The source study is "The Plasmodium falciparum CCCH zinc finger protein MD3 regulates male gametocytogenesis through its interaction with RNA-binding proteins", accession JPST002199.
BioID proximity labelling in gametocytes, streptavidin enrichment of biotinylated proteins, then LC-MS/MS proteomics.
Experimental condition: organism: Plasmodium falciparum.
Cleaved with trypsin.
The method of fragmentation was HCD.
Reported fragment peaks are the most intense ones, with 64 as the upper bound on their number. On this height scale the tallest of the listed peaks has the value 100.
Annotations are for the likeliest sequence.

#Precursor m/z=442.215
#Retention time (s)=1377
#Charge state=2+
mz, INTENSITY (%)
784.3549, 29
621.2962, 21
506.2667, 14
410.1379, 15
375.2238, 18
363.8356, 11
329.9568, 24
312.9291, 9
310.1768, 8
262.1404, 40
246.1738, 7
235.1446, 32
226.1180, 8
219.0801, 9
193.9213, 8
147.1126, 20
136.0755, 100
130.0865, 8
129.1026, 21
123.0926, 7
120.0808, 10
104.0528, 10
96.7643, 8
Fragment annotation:
- 136.0755: Imm-Y
- 262.1404: y(2)
- 235.1446: a(2)
- 784.3549: y(6)
- 621.2962: y(5)
- 129.1026: y(1)-H2O
- 147.1126: y(1)
- 375.2238: y(3)
- 410.1379: YDM internal
- 506.2667: y(4)
- 104.0528: Imm-M
- 130.0865: y(1)-NH3
Interpretation: VYDMIDK (confidence 99%)
Elemental formula: C39H62N8O13S
Bonds covered: 6 of 6
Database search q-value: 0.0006
Stretches of unproven order: none